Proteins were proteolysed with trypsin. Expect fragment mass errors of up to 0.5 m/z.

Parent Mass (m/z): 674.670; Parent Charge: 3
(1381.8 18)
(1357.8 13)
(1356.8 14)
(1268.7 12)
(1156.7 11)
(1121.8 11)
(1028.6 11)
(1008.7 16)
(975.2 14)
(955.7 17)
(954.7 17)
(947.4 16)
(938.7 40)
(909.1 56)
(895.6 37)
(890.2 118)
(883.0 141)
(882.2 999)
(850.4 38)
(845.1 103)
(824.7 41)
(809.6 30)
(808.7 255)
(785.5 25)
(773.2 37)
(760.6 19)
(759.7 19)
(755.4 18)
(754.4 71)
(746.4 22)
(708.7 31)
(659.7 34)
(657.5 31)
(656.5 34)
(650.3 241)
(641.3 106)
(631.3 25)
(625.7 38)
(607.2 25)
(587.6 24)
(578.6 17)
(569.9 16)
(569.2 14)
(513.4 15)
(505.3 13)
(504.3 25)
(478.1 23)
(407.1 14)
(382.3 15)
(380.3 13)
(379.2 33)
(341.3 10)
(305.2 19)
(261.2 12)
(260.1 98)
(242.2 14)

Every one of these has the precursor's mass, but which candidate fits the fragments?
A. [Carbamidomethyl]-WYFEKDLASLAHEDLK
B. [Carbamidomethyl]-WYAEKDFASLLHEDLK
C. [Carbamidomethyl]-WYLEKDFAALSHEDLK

Option B, [Carbamidomethyl]-WYAEKDFASLLHEDLK. Ion matches (b and y): 11 for A, 21 for B and 11 for C.

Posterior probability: 90%
What each peak is:
m/z 260.1: y2+
m/z 379.2: a2+
m/z 478.1: b3+
m/z 504.3: y4+
m/z 607.2: b4+
m/z 625.7: b10-H2O++
m/z 641.3: y5+
m/z 708.7: y12++
m/z 754.4: y6+
m/z 755.4: y6+ iso1
m/z 773.2: y13++
m/z 808.7: y14++
m/z 824.7: b13++
m/z 882.2: b14++
m/z 890.2: y15++
m/z 938.7: b15++